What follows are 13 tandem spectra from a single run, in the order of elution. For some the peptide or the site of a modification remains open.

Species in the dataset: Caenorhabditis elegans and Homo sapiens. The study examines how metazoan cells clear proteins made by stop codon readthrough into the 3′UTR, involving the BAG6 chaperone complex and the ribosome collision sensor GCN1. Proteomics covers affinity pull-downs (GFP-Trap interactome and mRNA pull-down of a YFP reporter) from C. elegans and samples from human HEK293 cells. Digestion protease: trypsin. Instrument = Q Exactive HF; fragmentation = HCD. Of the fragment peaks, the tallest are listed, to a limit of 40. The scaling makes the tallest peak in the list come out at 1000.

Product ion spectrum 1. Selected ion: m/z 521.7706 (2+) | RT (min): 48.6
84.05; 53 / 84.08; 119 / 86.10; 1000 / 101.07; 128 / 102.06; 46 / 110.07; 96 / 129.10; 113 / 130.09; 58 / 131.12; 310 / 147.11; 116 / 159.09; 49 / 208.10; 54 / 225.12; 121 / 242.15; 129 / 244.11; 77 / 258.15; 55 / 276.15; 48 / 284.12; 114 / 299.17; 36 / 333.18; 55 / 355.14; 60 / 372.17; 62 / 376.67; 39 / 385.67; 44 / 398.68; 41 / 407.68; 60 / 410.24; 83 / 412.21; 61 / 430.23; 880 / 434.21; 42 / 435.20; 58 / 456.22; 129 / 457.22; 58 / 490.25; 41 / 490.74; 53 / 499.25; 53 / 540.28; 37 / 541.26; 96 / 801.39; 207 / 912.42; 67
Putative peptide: IQGWQPGEK
Reliability: 0.99
Identified fragments: {"84.05": "Imm-E-18", "84.08": "Imm-K-17", "86.10": "Imm-L/I", "101.07": "Imm-Q", "102.06": "Imm-E", "129.10": "y1-18", "130.09": "y1-17", "147.11": "y1", "159.09": "Imm-W", "225.12": "b2-17", "242.15": "b2", "244.11": "int. GW", "258.15": "y2-18", "276.15": "y2", "284.12": "int. PGE", "299.17": "b3", "333.18": "y3", "372.17": "int. QGW", "430.23": "y4", "456.22": "y8-18^2", "540.28": "y5-18", "541.26": "y5-17", "801.39": "y7", "912.42": "y8-17"}

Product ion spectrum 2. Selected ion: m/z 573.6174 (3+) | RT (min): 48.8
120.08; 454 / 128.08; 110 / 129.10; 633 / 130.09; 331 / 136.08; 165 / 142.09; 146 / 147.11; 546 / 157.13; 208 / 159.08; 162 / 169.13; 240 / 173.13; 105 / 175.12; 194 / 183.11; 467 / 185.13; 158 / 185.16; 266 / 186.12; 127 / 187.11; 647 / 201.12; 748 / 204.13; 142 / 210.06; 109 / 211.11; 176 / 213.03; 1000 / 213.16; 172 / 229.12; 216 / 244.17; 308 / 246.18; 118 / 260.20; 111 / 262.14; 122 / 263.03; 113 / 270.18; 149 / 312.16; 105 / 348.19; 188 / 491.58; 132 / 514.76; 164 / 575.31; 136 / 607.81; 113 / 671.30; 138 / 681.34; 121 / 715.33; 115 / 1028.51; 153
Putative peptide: EVEFK[Carboxymethyl]SAASHNIGSGK
Reliability: 0.75
Identified fragments: {"120.08": "Imm-F", "129.10": "y1-18", "130.09": "y1-17", "147.11": "y1", "159.08": "int. SA", "186.12": "y2-18", "187.11": "y2-17", "201.12": "a2", "204.13": "y2", "211.11": "b2-18", "229.12": "b2", "348.19": "y4", "514.76": "y11^2", "575.31": "y6", "607.81": "y12^2", "681.34": "y13^2", "1028.51": "y11"}

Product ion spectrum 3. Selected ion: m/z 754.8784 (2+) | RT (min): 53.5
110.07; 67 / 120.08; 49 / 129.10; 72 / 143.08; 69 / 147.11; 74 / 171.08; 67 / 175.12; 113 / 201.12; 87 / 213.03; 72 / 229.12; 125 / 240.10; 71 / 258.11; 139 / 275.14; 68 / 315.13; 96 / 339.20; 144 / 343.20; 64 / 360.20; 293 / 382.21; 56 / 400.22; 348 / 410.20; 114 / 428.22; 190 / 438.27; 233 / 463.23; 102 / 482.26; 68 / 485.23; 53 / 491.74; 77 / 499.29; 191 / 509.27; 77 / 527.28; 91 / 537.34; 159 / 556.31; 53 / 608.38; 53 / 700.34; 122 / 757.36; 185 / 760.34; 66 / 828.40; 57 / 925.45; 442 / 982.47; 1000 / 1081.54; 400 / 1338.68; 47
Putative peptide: GP[Oxidation]SGLVGPAGPAGDQGR
Reliability: 0.75
Identified fragments: {"143.08": "a2", "171.08": "b2", "175.12": "y1", "240.10": "b3-18", "258.11": "b3", "315.13": "b4", "360.20": "y3", "400.22": "a5", "410.20": "b5-18", "428.22": "b5", "463.23": "y10^2", "491.74": "y11^2", "499.29": "a6", "509.27": "b6-18", "527.28": "b6", "700.34": "y7", "757.36": "y8", "828.40": "y9", "925.45": "y10", "982.47": "y11", "1081.54": "y12", "1338.68": "y15"}

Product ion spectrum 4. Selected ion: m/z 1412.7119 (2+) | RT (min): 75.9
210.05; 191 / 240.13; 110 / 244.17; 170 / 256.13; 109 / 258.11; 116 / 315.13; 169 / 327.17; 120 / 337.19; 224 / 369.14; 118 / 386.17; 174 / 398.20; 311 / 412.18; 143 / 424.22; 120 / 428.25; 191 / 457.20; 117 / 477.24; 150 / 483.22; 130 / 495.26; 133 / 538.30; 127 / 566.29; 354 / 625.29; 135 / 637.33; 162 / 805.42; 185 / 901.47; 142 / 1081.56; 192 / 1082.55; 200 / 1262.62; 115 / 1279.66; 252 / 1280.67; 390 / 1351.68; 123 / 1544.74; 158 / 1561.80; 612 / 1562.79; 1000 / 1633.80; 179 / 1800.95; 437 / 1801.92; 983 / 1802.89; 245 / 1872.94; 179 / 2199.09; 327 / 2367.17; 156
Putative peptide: AQDAAPAPASAAPAAPNAPTPTAQQ[Deamidated]QPSPK picked at isotope +1
Reliability: 0.45
Also possible: AQDAAPAPASAAPAAPNAPTPTAQ[Deamidated]QQPSPK picked at isotope +1 (0.30); AQDAAPAPASAAPAAPNAPTPTAQQQ[Deamidated]PSPK picked at isotope +1 (0.10); AQDAAPAPASAAPAAPN[Deamidated]APTPTAQQQPSPK picked at isotope +1 (0.05)
Identified fragments for the leading candidate: {"240.13": "int. AAP", "244.17": "y2", "256.13": "int. PAS", "258.11": "int. QQ[Deamidated]", "315.13": "b3", "327.17": "int. APAS", "337.19": "int. APAP", "369.14": "b4-17", "386.17": "b4", "398.20": "int. PTAQ", "424.22": "int. PAPAS", "428.25": "y4", "457.20": "b5", "483.22": "int. QQ[Deamidated]QP", "495.26": "int. PAPASA", "538.30": "y5-18", "625.29": "b7", "901.47": "y18^2", "1082.55": "y10", "1262.62": "y12-18", "1280.67": "y12", "1351.68": "y13", "1544.74": "y15-18", "1562.79": "y15", "1633.80": "y16", "1801.92": "y18", "1872.94": "y19", "2199.09": "y23", "2367.17": "y25"}

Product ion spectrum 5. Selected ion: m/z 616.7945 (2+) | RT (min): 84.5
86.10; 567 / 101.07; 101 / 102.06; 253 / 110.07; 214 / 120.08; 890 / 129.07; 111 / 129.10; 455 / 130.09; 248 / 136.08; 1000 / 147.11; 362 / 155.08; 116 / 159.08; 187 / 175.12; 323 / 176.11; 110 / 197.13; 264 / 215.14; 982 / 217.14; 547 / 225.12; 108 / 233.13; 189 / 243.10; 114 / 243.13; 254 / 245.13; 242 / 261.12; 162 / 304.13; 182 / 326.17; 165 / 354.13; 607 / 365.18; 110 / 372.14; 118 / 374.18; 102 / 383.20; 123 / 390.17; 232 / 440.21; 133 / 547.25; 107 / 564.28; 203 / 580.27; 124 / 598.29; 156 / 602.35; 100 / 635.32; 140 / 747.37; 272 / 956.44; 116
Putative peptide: GTYYPLDGMSK picked at isotope +1
Reliability: 0.50
Identified fragments: {"86.10": "Imm-L/I", "129.10": "y1-18", "130.09": "y1-17", "136.08": "Imm-Y", "147.11": "y1", "159.08": "b2", "304.13": "b3-18", "326.17": "int. PLD", "365.18": "y3", "383.20": "int. PLDG", "747.37": "y7"}

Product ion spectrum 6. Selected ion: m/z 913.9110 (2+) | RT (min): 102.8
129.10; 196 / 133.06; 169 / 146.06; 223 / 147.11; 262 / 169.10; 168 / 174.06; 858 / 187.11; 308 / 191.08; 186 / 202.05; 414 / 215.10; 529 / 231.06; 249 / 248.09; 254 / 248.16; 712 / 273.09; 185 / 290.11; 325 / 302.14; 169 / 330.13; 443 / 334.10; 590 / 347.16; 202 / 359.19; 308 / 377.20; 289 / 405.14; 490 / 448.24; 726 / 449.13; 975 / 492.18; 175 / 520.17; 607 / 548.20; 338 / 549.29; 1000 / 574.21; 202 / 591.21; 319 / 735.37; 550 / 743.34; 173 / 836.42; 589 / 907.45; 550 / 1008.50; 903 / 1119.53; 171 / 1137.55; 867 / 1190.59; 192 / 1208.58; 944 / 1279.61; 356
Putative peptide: VDDW[Dioxidation]AAETATWTAETK
Reliability: 0.90
Identified fragments: {"129.10": "y1-18", "147.11": "y1", "187.11": "a2", "215.10": "b2", "231.06": "int. DD", "248.16": "y2", "290.11": "int. W[Dioxidation]A", "302.14": "a3", "330.13": "b3", "334.10": "int. DW[Dioxidation]", "359.19": "y3-18", "377.20": "y3", "405.14": "int. DW[Dioxidation]A", "448.24": "y4", "449.13": "int. DDW[Dioxidation]", "520.17": "int. DDW[Dioxidation]A", "548.20": "b4", "549.29": "y5", "735.37": "y6", "836.42": "y7", "907.45": "y8", "1008.50": "y9", "1119.53": "y10-18", "1137.55": "y10", "1208.58": "y11", "1279.61": "y12"}

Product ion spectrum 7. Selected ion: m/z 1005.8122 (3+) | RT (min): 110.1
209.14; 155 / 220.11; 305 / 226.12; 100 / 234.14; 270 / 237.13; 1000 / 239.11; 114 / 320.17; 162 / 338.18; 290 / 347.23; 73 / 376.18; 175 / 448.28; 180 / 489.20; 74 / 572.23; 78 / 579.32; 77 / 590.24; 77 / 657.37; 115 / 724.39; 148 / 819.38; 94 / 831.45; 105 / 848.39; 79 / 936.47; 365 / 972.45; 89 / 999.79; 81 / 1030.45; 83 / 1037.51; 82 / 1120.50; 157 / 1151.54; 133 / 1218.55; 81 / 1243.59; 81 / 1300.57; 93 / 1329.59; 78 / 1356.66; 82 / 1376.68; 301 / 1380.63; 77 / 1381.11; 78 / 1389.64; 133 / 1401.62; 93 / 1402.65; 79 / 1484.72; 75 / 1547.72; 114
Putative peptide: VHTLQC[Carbamidomethyl]QFLDSHGNPQNTPDFETLSK picked at isotope +2
Reliability: 0.85
Identified fragments: {"209.14": "a2", "226.12": "int. PQ", "234.14": "y2", "237.13": "b2", "239.11": "int. HT", "320.17": "b3-18", "338.18": "b3", "347.23": "y3", "376.18": "int. FLD", "448.28": "y4", "489.20": "int. PDFE", "579.32": "b5", "590.24": "int. PDFET", "724.39": "y6", "819.38": "b14^2", "936.47": "y8", "1037.51": "y9", "1151.54": "y10", "1329.59": "y23-18^2", "1376.68": "y12", "1380.63": "y24-17^2", "1547.72": "y14"}

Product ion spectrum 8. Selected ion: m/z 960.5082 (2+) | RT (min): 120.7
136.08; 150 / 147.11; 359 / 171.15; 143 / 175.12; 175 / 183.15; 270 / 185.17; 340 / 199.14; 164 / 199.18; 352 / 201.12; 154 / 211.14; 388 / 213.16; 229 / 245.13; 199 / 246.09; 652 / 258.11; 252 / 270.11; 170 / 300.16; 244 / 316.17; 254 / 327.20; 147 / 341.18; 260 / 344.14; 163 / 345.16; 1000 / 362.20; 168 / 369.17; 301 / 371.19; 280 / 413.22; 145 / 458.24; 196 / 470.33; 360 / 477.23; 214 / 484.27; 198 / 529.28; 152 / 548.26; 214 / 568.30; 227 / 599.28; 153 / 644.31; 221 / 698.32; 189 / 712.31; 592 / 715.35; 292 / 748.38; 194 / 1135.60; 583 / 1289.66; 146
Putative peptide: LPFATTGGVQTVSIAN[Deamidated]NTK
Reliability: 0.80
Identified fragments: {"147.11": "y1", "183.15": "a2", "211.14": "b2", "362.20": "y3", "477.23": "y4", "548.26": "y5", "748.38": "y7", "1289.66": "y13"}

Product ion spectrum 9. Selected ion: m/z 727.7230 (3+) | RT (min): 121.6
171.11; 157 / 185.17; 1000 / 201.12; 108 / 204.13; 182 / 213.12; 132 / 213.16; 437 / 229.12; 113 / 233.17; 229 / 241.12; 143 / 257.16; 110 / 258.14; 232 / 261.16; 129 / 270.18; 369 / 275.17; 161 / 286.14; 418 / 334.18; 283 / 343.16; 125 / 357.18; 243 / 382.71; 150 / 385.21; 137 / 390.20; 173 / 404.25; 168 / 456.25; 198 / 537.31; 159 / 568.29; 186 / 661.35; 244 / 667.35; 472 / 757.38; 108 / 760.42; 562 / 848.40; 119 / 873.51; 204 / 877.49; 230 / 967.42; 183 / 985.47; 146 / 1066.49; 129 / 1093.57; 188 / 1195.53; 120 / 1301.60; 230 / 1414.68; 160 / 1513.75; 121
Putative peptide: [Delta:H(2)C(2)]-VDGNRVPITDNTIVEQSLGK
Reliability: 0.85
Identified fragments: {"204.13": "y2", "213.12": "a2", "241.12": "b2", "258.14": "y5-17^2", "334.18": "b6^2", "357.18": "int. VEQ", "382.71": "b7^2", "404.25": "y4", "568.29": "b5", "661.35": "y6", "667.35": "b6", "760.42": "y7", "873.51": "y8", "877.49": "b8", "1093.57": "b10"}

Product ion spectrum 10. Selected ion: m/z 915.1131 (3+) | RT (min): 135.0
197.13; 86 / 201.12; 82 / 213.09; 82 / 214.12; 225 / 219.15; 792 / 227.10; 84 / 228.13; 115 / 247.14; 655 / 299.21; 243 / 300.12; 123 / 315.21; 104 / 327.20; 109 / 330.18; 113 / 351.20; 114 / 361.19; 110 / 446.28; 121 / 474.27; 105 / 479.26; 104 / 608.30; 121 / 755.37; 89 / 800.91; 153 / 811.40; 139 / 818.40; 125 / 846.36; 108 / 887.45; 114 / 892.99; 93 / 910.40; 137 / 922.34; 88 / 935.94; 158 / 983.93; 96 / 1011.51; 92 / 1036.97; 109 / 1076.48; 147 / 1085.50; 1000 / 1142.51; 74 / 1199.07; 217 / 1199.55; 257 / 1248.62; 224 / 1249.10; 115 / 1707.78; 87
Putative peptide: VFVGGLPSDYSEQDLRSHFEQFGK picked at isotope +1
Reliability: 0.90
Identified fragments: {"214.12": "int. VGG", "219.15": "a2", "228.13": "int. GGL", "247.14": "b2", "300.12": "int. PSD", "327.20": "int. VGGL", "351.20": "y3", "361.19": "int. FVGG", "479.26": "y4", "608.30": "y5", "755.37": "y6", "935.94": "y15^2", "1036.97": "y17^2", "1076.48": "y18-18^2", "1085.50": "y18^2"}

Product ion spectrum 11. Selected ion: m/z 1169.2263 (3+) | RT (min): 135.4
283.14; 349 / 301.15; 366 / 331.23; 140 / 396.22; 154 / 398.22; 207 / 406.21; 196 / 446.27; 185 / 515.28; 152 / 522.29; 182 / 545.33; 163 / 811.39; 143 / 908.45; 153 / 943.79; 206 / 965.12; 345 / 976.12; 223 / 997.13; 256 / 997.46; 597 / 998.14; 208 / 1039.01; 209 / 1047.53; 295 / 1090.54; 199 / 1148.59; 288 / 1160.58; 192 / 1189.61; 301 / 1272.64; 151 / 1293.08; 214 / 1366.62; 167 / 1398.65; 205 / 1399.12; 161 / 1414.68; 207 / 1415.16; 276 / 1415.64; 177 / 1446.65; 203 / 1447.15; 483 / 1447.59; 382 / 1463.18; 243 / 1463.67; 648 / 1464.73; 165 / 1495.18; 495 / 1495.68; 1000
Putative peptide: AQTLTPPPNPQQQLYDEEDLLRESM[Oxidation]DTTEK picked at isotope +2
Reliability: 0.15
Also possible: AQTLTPPPNPQQQ[Deamidated]LYDEEDLLRESM[Oxidation]DTTEK picked at isotope +1 (0.15); AQTLTPPPNPQQ[Deamidated]QLYDEEDLLRESM[Oxidation]DTTEK picked at isotope +1 (0.15); AQTLTPPPNPQ[Deamidated]QQLYDEEDLLRESM[Oxidation]DTTEK picked at isotope +1 (0.15)
The extra dalton could be deamidation or an isotope peak.
Identified fragments for the leading candidate: {"283.14": "b3-18", "301.15": "b3", "396.22": "b4-18", "515.28": "b5", "1446.65": "y24^2", "1447.15": "y24^2 13C", "1463.18": "y25-64^2", "1463.67": "y25-64^2 13C", "1495.18": "y25^2", "1495.68": "y25^2 13C"}

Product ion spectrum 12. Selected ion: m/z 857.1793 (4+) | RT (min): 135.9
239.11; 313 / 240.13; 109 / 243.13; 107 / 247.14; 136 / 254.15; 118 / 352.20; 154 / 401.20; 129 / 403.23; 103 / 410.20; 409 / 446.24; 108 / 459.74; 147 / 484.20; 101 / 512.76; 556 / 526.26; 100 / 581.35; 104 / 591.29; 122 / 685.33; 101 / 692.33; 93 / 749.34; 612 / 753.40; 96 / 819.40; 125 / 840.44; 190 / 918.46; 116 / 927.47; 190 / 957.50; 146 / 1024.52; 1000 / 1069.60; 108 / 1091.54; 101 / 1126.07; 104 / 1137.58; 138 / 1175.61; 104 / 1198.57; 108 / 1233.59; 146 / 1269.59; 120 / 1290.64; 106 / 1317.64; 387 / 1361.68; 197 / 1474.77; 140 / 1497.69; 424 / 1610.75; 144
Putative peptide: GAAGSTVFVPAAEDIESRGGGEIDIPSSGDVIHGR picked at isotope +2
Reliability: 0.60
Identified fragments: {"239.11": "b4-18", "240.13": "int. PAA", "484.20": "int. PAAED", "512.76": "y10^2", "526.26": "b7-18", "581.35": "y5", "753.40": "y7", "840.44": "y8", "927.47": "y9", "1024.52": "y10", "1233.59": "y24^2", "1317.64": "y26^2"}

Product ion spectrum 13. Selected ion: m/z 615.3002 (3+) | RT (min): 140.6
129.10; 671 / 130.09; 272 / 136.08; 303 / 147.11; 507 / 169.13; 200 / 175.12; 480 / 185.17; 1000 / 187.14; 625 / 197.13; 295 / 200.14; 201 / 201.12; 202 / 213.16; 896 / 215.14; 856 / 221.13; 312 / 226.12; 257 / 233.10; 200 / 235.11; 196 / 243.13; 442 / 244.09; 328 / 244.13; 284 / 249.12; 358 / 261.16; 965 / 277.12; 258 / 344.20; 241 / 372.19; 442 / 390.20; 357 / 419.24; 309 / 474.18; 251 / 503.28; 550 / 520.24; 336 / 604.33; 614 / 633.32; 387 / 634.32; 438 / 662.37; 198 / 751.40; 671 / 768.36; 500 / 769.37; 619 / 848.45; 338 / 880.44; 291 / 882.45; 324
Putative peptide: VLMTEQDFEFTLENK
Reliability: 0.99
Identified fragments: {"129.10": "y1-18", "130.09": "y1-17", "147.11": "y1", "185.17": "a2", "187.14": "int. TL-28", "197.13": "int. TL-18", "213.16": "b2", "215.14": "int. TL", "221.13": "int. FT-28", "233.10": "int. MT", "243.13": "int. LE", "244.09": "int. QD", "244.13": "y2-17", "249.12": "int. FT", "261.16": "y2", "277.12": "int. FE", "344.20": "b3", "372.19": "y3-18", "390.20": "y3", "474.18": "int. TEQD", "503.28": "y4", "604.33": "y5", "751.40": "y6", "880.44": "y7"}